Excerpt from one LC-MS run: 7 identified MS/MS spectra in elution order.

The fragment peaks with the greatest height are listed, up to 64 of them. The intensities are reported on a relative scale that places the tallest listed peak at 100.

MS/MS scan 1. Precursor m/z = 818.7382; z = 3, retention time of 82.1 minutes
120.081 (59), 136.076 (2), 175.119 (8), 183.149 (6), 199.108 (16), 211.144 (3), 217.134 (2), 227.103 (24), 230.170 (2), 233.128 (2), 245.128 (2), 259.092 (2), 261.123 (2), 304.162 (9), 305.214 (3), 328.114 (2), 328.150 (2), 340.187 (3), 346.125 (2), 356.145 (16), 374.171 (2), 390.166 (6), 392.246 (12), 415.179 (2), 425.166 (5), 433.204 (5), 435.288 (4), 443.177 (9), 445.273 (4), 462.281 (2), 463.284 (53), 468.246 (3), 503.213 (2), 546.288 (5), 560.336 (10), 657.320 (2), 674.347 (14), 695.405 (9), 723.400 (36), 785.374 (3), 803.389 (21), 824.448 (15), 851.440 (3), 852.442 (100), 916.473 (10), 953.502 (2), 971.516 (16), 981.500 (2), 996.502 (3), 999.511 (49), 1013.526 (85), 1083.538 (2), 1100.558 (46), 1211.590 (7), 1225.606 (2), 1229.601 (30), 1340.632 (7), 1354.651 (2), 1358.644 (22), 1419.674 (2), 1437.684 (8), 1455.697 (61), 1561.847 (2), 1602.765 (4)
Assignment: (tmtpro)-SAPYEFPEESPIEQLEER 99%
Fragment assignments: imm F = 120.08; imm Y = 136.08; y(1) = 175.12; PI-CO internal = 183.15; PE-CO internal = 199.11; PI internal = 211.14; FP-CO internal = 217.13; PE internal = 227.10; PY-CO internal = 233.13; FP internal = 245.13; EE internal = 259.09; PY internal = 261.12; y(2) = 304.16; intact tag = 305.21; EES-H2O internal = 328.11; PIE internal = 340.19; EES internal = 346.13; PEE internal = 356.15; EFP internal = 374.17; PYE internal = 390.17; b(1) = 392.25; y(3) = 433.20; a(2) = 435.29; PEES internal = 443.18; b(2)-H2O = 445.27; b(2) = 463.28; PIEQ internal = 468.25; EFPE internal = 503.21; y(4) = 546.29; b(3) = 560.34; y(5)-NH3 = 657.32; y(5) = 674.35; a(4) = 695.41; b(4) = 723.40; y(6)-H2O = 785.37; y(6) = 803.39; a(5) = 824.45; b(5) = 852.44; y(7) = 916.47; a(6) = 971.52; b(6)-H2O = 981.50; y(8)-NH3 = 996.50; b(6) = 999.51; y(8) = 1013.53; y(9)-NH3 = 1083.54; y(9) = 1100.56; y(10)-H2O = 1211.59; b(8) = 1225.61; y(10) = 1229.60; y(11)-H2O = 1340.63; b(9) = 1354.65; y(11) = 1358.64; y(12)-H2O = 1437.68; y(12) = 1455.70; y(13) = 1602.77

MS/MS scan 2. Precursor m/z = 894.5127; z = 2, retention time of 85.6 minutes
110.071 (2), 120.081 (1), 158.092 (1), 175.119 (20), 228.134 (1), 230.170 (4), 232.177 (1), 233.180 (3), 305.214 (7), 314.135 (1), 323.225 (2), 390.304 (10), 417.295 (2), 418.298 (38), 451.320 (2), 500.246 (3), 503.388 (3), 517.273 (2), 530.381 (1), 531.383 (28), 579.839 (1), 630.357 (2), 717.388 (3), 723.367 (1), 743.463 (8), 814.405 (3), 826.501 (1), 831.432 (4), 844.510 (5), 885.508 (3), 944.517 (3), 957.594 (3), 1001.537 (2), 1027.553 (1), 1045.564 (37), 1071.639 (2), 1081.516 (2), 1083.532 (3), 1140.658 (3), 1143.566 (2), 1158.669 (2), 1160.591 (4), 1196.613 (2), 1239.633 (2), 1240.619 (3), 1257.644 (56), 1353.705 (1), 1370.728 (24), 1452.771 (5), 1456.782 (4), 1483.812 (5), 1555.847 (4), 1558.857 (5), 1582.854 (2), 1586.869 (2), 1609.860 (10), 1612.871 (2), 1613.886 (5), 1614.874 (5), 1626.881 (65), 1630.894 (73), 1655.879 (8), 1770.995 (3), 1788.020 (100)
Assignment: (tmtpro)-LLPDTINSINLDR 99%
Fragment assignments: y(1)-NH3 = 158.09; y(1) = 175.12; IN internal = 228.13; intact tag = 305.21; PDT internal = 314.14; a(1) = 390.30; b(1) = 418.30; y(4)-NH3 = 500.25; a(2) = 503.39; y(4) = 517.27; b(2) = 531.38; y(5) = 630.36; y(6) = 717.39; b(4) = 743.46; y(7)-NH3 = 814.41; b(5)-H2O = 826.50; y(7) = 831.43; b(5) = 844.51; parent-H2O^2 = 885.51; y(8) = 944.52; b(6) = 957.59; y(9)-H2O = 1027.55; y(9) = 1045.56; b(7) = 1071.64; b(8)-H2O = 1140.66; y(10)-NH3 = 1143.57; b(8) = 1158.67; y(10) = 1160.59; y(11)-H2O = 1239.63; y(11)-NH3 = 1240.62; y(11) = 1257.64; y(12)-NH3 = 1353.71; y(12) = 1370.73; parent = 1788.02

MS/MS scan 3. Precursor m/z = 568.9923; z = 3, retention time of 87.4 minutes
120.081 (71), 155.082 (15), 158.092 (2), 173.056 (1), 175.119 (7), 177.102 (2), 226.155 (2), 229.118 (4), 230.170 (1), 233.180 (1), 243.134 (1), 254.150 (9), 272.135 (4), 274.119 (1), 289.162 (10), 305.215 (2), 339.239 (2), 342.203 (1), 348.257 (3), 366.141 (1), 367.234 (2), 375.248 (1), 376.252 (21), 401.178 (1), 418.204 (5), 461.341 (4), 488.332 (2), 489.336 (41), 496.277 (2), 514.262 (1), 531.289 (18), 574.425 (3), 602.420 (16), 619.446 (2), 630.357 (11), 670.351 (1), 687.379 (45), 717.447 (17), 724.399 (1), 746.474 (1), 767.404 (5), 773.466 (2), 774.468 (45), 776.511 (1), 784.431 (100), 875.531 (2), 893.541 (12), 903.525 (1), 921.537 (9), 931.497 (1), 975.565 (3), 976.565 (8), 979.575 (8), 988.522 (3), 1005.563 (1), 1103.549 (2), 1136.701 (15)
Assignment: (tmtpro)-ALIDGFPGVLENR 99%
Fragment assignments: imm F = 120.08; PG internal = 155.08; y(1)-NH3 = 158.09; DG internal = 173.06; y(1) = 175.12; ID internal = 229.12; LE internal = 243.13; PGV internal = 254.15; y(2)-NH3 = 272.14; y(2) = 289.16; intact tag = 305.22; LID internal = 342.20; a(1) = 348.26; PGVL internal = 367.23; b(1) = 376.25; y(3)-NH3 = 401.18; y(3) = 418.20; a(2) = 461.34; b(2) = 489.34; PGVLE internal = 496.28; y(4)-NH3 = 514.26; y(4) = 531.29; a(3) = 574.43; b(3) = 602.42; y(5) = 630.36; y(6)-NH3 = 670.35; y(6) = 687.38; b(4) = 717.45; a(5) = 746.47; y(7)-NH3 = 767.40; b(5) = 774.47; y(7) = 784.43; a(6) = 893.54; b(6)-H2O = 903.53; b(6) = 921.54; y(8) = 931.50; y(9) = 988.52; y(10) = 1103.55

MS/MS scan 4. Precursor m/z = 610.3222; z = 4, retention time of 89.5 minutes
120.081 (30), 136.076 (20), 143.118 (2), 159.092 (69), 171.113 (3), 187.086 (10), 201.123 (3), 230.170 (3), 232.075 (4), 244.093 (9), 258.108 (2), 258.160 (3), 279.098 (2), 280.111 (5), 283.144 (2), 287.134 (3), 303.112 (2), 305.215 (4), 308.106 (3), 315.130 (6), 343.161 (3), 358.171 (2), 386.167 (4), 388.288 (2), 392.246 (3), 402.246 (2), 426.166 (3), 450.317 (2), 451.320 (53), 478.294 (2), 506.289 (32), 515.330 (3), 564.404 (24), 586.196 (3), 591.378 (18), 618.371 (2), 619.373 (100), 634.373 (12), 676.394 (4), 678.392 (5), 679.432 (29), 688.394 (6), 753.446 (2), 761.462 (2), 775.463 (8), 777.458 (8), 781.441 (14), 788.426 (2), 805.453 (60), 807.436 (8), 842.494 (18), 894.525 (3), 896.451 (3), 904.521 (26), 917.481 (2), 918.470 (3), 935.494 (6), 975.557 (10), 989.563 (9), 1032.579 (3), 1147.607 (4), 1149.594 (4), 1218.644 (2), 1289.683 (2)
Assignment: (tmtpro)-SNIWVAGDAAC(cam)FYDIK(tmtpro) 99%
Fragment assignments: imm F = 120.08; imm Y = 136.08; VA-CO internal = 143.12; imm W = 159.09; VA internal = 171.11; AC(cam) internal = 232.08; AGD internal = 244.09; DAA internal = 258.11; YD internal = 279.10; C(cam)F-CO internal = 280.11; AAC(cam) internal = 303.11; intact tag = 305.22; C(cam)F internal = 308.11; AGDA internal = 315.13; VAGD internal = 343.16; b(1) = 392.25; FYD internal = 426.17; y(1) = 451.32; a(2) = 478.29; b(2) = 506.29; y(2) = 564.40; C(cam)FYD internal = 586.20; a(3) = 591.38; b(3) = 619.37; y(3) = 679.43; a(4) = 777.46; b(4)-NH3 = 788.43; b(4) = 805.45; y(4) = 842.49; b(5) = 904.52; b(6) = 975.56; y(5) = 989.56; b(7) = 1032.58; b(8) = 1147.61; y(6) = 1149.59; b(9) = 1218.64; b(10) = 1289.68
Probable co-eluting peptide: (tmtpro)-TVEFLQEYIINR/3 at m/z 610.34, with y(3) = 402.25; y(4) = 515.33; b(3) = 634.37; y(5) = 678.39; b(4) = 781.44; y(6) = 807.44; b(5) = 894.53; y(7) = 935.49

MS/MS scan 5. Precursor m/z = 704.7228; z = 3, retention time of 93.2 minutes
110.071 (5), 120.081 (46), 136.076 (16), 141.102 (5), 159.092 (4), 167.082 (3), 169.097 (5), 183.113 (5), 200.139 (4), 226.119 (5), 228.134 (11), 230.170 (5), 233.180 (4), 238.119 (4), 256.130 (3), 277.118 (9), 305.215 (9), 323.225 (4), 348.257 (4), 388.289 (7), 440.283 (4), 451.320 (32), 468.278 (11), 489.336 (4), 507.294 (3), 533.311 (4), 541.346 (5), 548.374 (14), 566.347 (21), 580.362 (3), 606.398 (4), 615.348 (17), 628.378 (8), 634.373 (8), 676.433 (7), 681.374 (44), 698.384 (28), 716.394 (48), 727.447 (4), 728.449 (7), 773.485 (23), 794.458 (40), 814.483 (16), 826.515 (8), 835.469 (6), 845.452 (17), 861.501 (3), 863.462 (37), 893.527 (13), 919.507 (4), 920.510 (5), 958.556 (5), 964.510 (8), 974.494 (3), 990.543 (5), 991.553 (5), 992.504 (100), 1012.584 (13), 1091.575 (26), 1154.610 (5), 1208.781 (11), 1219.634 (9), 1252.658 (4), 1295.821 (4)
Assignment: (tmtpro)-YFTFEVQVLDDK(tmtpro) 99%
Fragment assignments: imm F = 120.08; imm Y = 136.08; VQ-CO internal = 200.14; VQ internal = 228.13; FE internal = 277.12; intact tag = 305.22; a(1) = 440.28; y(1) = 451.32; b(1) = 468.28; y(2) = 566.35; b(2) = 615.35; y(3) = 681.37; b(3)-H2O = 698.38; b(3) = 716.39; y(4) = 794.46; a(4) = 835.47; b(4)-H2O = 845.45; b(4) = 863.46; y(5) = 893.53; a(5) = 964.51; b(5)-H2O = 974.49; b(5) = 992.50; b(6) = 1091.58; b(7) = 1219.63

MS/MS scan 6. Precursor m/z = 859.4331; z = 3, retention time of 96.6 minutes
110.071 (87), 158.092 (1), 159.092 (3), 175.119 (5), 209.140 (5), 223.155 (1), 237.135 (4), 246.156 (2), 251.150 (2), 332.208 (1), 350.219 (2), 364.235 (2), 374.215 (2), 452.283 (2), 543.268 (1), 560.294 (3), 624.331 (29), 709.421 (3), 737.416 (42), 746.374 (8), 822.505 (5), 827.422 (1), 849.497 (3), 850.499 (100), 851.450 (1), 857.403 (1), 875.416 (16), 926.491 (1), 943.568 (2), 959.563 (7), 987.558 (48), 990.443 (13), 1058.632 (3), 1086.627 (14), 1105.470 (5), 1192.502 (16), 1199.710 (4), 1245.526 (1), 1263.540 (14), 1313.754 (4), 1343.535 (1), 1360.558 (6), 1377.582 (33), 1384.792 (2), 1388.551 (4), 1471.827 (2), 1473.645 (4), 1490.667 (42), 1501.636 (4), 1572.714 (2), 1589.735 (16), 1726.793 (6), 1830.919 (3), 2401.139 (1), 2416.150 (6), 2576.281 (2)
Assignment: (tmtpro)-FGDILHVINASDDEWWQAR 99%
Fragment assignments: imm H = 110.07; y(1)-NH3 = 158.09; imm W = 159.09; y(1) = 175.12; HV-CO internal = 209.14; LH-CO internal = 223.16; HV internal = 237.14; y(2) = 246.16; LH internal = 251.15; LHV internal = 350.22; ILH internal = 364.24; y(3) = 374.22; b(1) = 452.28; y(4)-NH3 = 543.27; y(4) = 560.29; b(3) = 624.33; a(4) = 709.42; b(4) = 737.42; y(5) = 746.37; a(5) = 822.51; b(5) = 850.50; b(13)^2 = 851.45; y(6)-H2O = 857.40; y(6) = 875.42; a(6) = 959.56; b(6) = 987.56; y(7) = 990.44; a(7) = 1058.63; b(7) = 1086.63; y(8) = 1105.47; y(9) = 1192.50; b(8) = 1199.71; y(10)-H2O = 1245.53; y(10) = 1263.54; b(9) = 1313.75; y(11)-NH3 = 1360.56; y(11) = 1377.58; b(10) = 1384.79; b(11) = 1471.83; y(12)-NH3 = 1473.65; y(12) = 1490.67; y(13)-NH3 = 1572.71; y(13) = 1589.74; y(14) = 1726.79; b(14) = 1830.92; parent = 2576.28

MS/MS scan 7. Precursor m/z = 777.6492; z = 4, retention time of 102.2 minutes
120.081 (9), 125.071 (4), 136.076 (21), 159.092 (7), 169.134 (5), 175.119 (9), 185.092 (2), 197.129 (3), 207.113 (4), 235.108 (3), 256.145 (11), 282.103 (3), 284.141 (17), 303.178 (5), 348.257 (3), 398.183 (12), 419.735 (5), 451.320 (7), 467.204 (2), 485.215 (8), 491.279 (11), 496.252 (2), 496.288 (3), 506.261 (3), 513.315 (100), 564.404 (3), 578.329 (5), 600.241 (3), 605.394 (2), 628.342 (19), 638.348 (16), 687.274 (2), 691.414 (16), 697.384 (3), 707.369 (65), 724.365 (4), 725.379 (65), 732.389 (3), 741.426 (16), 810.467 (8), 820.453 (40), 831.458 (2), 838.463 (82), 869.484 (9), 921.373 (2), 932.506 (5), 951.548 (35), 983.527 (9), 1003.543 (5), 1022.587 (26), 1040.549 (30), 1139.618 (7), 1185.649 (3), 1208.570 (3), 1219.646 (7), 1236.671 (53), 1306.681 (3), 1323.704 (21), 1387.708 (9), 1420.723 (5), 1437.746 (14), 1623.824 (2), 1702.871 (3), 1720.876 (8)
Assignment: (tmtpro)-DAFSLLAYSDPWNSPVGNQLDPIQR 99%
Fragment assignments: imm F = 120.08; imm Y = 136.08; imm W = 159.09; PV-CO internal = 169.13; y(1) = 175.12; SP internal = 185.09; PV internal = 197.13; FS-CO internal = 207.11; FS internal = 235.11; PW-CO internal = 256.15; PW internal = 284.14; y(2) = 303.18; PWN internal = 398.18; PWNS internal = 485.22; b(2) = 491.28; PVGNQ internal = 496.25; y(4)-NH3 = 496.29; y(4) = 513.32; y(5) = 628.34; b(3) = 638.35; a(4) = 697.38; b(4)-H2O = 707.37; b(4) = 725.38; y(6) = 741.43; a(5) = 810.47; b(5)-H2O = 820.45; b(5) = 838.46; y(7) = 869.48; b(6) = 951.55; y(8) = 983.53; b(7) = 1022.59; y(9) = 1040.55; y(10) = 1139.62; b(8) = 1185.65; y(11)-NH3 = 1219.65; y(11) = 1236.67; y(12)-NH3 = 1306.68; y(12) = 1323.70; b(10) = 1387.71; y(13)-NH3 = 1420.72; y(13) = 1437.75; y(14) = 1623.82; y(15)-H2O = 1702.87; y(15) = 1720.88

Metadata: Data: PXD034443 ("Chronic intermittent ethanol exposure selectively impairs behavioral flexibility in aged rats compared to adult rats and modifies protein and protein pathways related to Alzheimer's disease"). Species of origin: Rattus norvegicus. Experimental condition: material: hippocampus; time: aged (70 weeks old at start); tmt mix: ethanol gavage and water gavage rats; fraction: 7. Digestion enzyme: trypsin. The spectra were recorded on Q Exactive HF.